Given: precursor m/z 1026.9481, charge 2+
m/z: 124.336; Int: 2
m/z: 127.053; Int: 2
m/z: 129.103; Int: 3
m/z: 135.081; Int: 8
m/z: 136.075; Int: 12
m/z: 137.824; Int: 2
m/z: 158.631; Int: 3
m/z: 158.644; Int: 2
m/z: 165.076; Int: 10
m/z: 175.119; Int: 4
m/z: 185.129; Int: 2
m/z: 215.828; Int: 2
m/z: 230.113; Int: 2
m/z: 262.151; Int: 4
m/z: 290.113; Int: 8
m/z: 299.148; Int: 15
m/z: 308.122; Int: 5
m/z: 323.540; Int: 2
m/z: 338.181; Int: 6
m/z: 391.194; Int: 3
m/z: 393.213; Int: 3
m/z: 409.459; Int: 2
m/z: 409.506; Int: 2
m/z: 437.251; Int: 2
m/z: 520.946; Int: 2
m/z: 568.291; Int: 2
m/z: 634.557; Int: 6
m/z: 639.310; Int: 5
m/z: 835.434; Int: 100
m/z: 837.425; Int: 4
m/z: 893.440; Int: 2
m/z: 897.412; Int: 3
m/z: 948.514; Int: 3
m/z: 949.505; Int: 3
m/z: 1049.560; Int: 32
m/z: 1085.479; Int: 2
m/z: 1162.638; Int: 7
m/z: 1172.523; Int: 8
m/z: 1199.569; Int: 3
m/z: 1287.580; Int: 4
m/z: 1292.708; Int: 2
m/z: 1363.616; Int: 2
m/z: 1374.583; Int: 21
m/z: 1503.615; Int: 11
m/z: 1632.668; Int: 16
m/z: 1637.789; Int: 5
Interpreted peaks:
- 175.12: y1+ +R
- 338.18: y2+ +Y
- 437.25: y3+ +V
- 568.29: y4+ +M
- 897.41: y7+ +DDV
- 1172.52: y9+ +FQ
- 1287.58: y10+ +D
- 1374.58: y11+ +S
- 1503.62: y12+ +E
- 1632.67: y13+ +E
- 308.12: b3+ +GSY
- 127.05: b2-H2O+
- 290.11: b3-H2O+
- 136.08: imm Y
Candidates:
1. GSYIEESDFQDDVMVYR [almost certain, 99%]
Modified residues: none
Intensity explained: 29%
Bonds covered: 11 of 16
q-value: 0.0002
Measured neutral mass: 2051.882 Da
Order not fixed by the main ion series: G1-Y3, F9-Q10, D11-V13

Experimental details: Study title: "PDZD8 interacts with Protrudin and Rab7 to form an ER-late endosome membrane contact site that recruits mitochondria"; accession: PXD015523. The sample comes from Homo sapiens. Digested with trypsin. Instrument | Q Exactive Plus. Multiply charged fragments may be listed at their singly charged m/z, since the data were charge-deconvoluted.